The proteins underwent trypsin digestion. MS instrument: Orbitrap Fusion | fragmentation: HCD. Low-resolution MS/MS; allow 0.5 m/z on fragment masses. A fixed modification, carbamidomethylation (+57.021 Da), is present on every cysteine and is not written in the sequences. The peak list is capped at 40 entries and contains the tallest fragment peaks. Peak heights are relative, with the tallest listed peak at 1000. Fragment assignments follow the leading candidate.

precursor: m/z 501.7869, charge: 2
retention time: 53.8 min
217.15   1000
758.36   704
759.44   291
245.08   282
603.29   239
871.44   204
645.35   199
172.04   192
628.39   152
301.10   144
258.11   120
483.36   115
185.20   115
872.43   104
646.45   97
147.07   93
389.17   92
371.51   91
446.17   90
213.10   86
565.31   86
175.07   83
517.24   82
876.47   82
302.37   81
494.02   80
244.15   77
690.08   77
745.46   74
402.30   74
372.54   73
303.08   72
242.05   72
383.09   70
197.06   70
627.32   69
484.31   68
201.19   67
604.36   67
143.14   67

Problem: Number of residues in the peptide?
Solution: Residue count: 9.

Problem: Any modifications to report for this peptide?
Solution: None to report.

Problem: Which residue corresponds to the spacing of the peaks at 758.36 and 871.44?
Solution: The match is leucine or isoleucine (L/I): gap 113.08, residue mass 113.08.

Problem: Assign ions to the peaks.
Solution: 147.07 is y1 +K, 244.15 is y2 +P, 645.35 is y6, 758.36 is y7 +L, 871.44 is y8 +L, 245.08 is b2 +ML, 627.32 is y6-H2O, 217.15 is a2, 646.45 is y6 13C, 872.43 is y8 13C

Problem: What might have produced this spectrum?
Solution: MLLSSNIPK, high

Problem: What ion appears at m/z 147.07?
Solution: The peak at m/z 147.07 belongs to y1, i.e. the last residue (K), charge 1+.

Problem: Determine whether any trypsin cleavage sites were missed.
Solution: Missed sites: 0.

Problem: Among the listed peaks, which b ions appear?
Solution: b2.